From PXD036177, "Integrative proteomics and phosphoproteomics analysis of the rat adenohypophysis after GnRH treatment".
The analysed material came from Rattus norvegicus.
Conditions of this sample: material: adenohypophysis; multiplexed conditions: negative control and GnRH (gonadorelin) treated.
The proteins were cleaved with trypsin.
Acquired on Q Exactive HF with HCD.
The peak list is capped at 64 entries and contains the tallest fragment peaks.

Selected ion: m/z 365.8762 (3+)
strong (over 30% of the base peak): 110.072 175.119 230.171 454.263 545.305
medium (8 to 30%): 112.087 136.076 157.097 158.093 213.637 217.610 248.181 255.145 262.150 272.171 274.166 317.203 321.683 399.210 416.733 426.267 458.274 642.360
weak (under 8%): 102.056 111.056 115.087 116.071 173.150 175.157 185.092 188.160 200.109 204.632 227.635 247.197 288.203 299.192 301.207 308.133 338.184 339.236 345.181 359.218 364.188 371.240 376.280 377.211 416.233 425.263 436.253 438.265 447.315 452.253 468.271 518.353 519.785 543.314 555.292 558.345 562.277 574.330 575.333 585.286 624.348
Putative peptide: [TMT6plex]-SHPSSVPR (confidence 99%)
Calculated mass: 1094.6035 Da; Mass error: +2.9 ppm; Matched intensity: 60%; Bonds covered: 7 of 7; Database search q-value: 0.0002; Source protein: Progestin and adipoQ receptor family member 9 (Paqr9, A0ABK0LBD5); Organism: Rattus norvegicus; Measured neutral mass: 1094.607 Da; Order not fixed by the main ion series: none
What each peak is: tag ion (230.171), Imm-H (110.072), y1 (175.119), y5 (545.305), b2 (454.263), y4 (458.274), b1 (317.203), a2 (426.267), y1-NH3 (158.093), y2-NH3 (255.145), y6 (642.360), y6 2+ (321.683), Imm-R-NH3 (112.087), y2 (272.171), internal-PS-CO (157.097), b2-H2O (436.253), b7-H2O 2+ (452.253), internal-PS (185.092), b2 2+ (227.635), y3 (371.240), y6-H2O (624.348)